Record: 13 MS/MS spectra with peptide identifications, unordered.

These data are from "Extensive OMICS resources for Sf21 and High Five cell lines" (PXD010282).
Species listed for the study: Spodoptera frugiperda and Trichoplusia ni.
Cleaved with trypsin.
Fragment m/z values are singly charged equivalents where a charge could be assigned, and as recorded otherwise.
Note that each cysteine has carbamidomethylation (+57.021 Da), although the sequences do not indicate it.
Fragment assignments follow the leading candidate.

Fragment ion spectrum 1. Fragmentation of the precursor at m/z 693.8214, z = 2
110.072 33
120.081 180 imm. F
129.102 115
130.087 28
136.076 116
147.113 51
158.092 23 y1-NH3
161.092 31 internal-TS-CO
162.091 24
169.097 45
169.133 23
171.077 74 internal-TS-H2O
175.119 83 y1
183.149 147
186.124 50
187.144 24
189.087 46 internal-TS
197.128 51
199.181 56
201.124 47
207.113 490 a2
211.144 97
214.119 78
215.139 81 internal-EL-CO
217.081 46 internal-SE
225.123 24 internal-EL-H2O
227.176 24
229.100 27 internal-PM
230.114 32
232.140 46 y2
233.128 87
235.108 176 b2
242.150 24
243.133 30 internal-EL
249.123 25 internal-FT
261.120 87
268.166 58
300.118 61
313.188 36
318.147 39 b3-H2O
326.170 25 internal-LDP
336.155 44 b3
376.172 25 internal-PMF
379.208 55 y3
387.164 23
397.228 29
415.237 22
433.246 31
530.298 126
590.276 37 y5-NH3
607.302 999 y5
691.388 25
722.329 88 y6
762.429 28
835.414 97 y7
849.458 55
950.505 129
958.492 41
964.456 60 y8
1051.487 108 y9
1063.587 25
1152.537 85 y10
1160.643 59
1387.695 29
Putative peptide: SFTSELDPMFGR
How sure: high
Formula: C61H91N15O20S | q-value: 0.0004

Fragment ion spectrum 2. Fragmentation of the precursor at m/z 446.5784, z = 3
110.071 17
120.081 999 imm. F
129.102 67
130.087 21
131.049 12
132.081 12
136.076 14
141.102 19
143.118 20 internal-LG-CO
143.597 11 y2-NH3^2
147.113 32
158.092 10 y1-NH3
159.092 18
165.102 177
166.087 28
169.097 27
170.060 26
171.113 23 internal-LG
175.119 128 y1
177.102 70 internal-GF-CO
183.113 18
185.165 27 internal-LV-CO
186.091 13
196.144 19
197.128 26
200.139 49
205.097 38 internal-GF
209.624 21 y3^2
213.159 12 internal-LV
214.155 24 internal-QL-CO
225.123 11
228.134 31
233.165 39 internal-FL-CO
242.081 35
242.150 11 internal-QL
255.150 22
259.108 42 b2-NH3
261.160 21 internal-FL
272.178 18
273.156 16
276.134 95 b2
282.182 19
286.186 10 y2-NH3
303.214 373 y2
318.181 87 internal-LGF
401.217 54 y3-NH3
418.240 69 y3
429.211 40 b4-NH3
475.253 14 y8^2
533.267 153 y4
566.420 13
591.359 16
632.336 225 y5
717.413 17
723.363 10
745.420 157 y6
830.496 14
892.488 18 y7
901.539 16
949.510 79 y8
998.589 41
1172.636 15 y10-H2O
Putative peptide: FQLGFLVDDKR
How sure: high
Formula: C62H96N16O17 | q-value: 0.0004

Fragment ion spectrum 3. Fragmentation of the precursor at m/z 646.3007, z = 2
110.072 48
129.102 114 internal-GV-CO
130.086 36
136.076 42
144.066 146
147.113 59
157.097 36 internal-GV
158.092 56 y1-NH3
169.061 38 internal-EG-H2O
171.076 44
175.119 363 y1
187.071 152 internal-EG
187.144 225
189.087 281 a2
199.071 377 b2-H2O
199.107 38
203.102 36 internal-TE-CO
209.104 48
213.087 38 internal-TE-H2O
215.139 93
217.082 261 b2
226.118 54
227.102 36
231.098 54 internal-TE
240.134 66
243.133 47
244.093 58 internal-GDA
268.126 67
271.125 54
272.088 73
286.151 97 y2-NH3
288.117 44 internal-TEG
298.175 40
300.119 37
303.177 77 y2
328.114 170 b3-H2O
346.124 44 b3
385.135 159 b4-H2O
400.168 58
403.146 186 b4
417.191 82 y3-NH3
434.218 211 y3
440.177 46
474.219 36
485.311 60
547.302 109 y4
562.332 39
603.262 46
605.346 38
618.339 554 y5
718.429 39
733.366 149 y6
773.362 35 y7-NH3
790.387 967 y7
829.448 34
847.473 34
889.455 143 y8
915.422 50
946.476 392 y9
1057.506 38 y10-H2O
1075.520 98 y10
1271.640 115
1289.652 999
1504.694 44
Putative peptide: DTEGVGDAIMQR
How sure: high
Formula: C51H86N16O21S | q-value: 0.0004

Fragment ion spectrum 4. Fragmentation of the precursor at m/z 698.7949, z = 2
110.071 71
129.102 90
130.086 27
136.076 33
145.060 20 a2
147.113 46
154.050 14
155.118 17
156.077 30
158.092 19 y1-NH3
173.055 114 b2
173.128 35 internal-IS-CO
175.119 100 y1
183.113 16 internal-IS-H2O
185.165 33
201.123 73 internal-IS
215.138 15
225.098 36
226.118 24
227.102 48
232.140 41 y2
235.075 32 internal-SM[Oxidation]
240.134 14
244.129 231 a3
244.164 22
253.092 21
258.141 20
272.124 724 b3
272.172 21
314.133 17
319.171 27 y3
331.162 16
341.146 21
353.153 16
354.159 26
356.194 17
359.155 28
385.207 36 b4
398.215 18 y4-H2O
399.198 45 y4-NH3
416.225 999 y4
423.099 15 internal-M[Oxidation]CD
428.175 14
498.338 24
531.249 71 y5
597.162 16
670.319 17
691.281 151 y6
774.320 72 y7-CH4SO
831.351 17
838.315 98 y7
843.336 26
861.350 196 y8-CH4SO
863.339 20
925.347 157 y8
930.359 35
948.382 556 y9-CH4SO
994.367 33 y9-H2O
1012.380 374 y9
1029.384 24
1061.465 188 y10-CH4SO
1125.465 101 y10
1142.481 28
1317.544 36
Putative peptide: DGVISSM[Oxidation]CDPSGR
How sure: high
Formula: C53H89N17O23S2 | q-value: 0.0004

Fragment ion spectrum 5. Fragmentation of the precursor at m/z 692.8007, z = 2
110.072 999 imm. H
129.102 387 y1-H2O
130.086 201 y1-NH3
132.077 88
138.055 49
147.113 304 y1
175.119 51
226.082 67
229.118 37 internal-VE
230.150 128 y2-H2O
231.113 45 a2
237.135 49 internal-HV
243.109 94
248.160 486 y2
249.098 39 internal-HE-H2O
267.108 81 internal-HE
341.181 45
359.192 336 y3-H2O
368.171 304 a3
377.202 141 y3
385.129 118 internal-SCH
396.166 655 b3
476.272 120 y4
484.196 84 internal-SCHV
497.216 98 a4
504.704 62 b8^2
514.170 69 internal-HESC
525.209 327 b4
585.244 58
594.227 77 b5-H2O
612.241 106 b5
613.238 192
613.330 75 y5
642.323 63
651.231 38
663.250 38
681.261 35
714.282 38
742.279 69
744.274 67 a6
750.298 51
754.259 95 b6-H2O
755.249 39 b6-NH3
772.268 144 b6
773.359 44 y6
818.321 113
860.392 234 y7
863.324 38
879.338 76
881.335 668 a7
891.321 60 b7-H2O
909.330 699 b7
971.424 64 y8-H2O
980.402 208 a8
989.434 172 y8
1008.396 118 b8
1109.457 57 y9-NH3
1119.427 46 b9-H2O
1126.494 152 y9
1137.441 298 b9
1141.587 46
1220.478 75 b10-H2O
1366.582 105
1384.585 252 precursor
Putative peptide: [Gln->pyro-Glu]-QFHESCHVETK
How sure: high
Formula: C59H85N17O20S | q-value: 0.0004

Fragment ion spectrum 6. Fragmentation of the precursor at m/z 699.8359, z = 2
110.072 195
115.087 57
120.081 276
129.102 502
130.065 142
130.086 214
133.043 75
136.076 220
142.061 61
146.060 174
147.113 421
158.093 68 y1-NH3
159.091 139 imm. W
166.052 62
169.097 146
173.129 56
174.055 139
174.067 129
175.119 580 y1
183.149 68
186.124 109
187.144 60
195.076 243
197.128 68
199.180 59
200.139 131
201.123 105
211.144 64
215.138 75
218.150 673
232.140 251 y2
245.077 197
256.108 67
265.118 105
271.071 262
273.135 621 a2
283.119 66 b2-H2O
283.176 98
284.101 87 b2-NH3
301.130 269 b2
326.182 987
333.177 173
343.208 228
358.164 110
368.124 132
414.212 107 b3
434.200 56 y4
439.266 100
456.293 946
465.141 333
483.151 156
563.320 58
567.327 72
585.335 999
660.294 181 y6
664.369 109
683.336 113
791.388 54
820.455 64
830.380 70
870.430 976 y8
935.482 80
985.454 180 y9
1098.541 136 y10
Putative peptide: NWIDPLPESDGR
How sure: high
Formula: C61H91N17O21 | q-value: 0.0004

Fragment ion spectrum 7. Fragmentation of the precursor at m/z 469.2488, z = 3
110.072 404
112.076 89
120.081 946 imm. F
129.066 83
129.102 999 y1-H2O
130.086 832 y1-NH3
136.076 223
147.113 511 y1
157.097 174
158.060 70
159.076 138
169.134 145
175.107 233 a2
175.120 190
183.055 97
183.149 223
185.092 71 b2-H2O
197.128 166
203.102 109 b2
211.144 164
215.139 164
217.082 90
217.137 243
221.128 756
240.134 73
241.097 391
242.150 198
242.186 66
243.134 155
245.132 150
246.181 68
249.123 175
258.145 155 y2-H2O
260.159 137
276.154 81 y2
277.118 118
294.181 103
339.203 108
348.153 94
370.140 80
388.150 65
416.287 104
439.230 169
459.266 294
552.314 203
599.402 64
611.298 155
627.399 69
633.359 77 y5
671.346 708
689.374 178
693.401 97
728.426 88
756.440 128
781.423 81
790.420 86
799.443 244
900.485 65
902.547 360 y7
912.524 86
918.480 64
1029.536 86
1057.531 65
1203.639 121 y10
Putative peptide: TTDADLRPLFEK
How sure: fairly high
Formula: C62H100N16O21 | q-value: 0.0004

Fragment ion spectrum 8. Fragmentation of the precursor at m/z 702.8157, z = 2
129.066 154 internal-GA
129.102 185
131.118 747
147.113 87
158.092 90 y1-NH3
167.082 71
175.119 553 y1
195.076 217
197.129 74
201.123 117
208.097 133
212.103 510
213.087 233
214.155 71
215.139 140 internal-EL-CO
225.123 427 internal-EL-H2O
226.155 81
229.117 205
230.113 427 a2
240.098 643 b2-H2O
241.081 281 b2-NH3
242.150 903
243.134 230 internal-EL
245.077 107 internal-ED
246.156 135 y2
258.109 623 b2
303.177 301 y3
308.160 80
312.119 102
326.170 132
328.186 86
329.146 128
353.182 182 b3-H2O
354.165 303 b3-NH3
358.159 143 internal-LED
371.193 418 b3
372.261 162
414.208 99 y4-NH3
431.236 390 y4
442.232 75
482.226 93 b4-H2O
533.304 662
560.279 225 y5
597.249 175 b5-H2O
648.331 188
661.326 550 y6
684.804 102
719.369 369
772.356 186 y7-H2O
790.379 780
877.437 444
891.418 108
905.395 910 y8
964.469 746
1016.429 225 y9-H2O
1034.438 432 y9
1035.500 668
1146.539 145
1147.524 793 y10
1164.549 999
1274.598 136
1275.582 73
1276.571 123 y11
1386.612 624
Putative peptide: QELEDETEQGAR
How sure: high
Formula: C55H89N17O26 | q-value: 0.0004

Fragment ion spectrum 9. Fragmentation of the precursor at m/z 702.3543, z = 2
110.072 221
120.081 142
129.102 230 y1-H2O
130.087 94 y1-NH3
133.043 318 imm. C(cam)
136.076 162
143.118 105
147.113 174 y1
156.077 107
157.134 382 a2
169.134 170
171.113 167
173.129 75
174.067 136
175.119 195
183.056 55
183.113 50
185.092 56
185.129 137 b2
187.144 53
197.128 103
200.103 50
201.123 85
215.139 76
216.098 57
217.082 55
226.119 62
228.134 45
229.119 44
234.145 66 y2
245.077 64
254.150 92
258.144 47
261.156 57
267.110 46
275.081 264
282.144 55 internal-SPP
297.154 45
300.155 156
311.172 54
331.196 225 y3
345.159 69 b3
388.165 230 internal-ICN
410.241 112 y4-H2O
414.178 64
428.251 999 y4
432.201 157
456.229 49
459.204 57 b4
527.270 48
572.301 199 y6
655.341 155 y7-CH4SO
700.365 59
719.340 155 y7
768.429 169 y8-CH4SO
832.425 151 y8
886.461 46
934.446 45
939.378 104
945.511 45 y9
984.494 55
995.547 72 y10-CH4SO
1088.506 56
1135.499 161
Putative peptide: AICNLIM[Oxidation]GSPPSK
How sure: high
Formula: C59H102N16O19S2 | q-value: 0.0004

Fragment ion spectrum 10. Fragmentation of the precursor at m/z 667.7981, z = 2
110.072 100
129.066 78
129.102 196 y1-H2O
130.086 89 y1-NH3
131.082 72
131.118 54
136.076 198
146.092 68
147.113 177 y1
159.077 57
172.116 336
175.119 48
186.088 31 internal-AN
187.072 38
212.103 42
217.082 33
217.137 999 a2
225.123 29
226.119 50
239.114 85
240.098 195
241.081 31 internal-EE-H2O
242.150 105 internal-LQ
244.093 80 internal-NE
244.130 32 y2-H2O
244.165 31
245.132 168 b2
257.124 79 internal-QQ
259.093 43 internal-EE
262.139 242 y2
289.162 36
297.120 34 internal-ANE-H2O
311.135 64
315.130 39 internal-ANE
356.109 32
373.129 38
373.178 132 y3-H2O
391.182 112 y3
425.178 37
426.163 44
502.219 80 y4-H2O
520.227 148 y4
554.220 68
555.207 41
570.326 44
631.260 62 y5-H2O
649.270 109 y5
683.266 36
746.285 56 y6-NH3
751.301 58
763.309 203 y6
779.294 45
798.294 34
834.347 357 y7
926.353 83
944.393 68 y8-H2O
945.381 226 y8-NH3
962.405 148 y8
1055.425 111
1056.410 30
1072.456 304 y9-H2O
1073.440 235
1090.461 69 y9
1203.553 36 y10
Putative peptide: MLQQANEEEDK
How sure: high
Formula: C53H87N15O23S | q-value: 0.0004

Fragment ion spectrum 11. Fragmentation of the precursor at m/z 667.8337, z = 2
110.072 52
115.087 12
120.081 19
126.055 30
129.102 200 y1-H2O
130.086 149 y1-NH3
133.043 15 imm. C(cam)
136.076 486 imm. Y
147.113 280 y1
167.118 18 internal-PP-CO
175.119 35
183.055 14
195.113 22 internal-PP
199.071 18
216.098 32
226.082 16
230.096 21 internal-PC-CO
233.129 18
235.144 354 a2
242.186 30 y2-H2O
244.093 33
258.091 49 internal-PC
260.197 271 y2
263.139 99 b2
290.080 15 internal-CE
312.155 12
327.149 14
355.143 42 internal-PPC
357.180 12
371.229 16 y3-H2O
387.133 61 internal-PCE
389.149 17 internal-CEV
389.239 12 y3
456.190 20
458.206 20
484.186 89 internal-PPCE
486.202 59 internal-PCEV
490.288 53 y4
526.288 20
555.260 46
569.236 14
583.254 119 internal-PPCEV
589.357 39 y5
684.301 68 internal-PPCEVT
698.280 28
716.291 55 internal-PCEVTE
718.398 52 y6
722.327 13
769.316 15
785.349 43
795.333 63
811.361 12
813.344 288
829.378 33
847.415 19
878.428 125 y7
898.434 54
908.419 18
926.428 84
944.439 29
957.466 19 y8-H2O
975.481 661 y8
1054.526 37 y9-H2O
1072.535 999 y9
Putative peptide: VYPPCEVTELK
How sure: high
Formula: C60H95N13O19S | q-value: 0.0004

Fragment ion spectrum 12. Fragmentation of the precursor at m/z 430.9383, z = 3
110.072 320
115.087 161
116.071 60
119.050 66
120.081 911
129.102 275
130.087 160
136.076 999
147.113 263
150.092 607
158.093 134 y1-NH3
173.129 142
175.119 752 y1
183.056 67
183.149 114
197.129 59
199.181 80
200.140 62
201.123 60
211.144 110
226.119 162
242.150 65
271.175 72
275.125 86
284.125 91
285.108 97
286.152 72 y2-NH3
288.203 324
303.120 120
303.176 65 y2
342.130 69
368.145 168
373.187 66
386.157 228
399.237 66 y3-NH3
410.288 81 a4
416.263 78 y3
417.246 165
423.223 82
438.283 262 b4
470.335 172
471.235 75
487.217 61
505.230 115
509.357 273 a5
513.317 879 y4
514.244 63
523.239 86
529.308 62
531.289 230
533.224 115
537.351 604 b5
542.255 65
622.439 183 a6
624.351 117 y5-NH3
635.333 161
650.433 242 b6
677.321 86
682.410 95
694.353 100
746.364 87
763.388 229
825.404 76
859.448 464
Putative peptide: RPALVLQPLQR
How sure: high
Formula: C58H103N19O14 | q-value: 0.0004

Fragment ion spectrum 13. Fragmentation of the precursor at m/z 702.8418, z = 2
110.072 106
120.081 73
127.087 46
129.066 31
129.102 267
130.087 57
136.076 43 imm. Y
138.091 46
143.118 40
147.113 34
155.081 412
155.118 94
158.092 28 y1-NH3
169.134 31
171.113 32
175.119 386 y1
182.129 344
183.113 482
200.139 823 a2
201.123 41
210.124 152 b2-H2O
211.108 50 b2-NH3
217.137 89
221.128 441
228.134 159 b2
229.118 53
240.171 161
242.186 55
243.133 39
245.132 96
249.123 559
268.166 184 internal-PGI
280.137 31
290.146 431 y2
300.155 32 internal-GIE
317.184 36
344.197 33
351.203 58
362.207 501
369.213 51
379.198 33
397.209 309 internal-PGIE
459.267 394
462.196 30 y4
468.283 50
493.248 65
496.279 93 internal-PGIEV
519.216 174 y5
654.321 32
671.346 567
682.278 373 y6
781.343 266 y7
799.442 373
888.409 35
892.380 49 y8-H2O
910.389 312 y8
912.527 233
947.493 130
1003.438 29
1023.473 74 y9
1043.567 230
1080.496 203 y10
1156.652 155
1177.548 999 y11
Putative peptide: QVPGIEVYGGDDR
How sure: high
Formula: C60H93N17O22 | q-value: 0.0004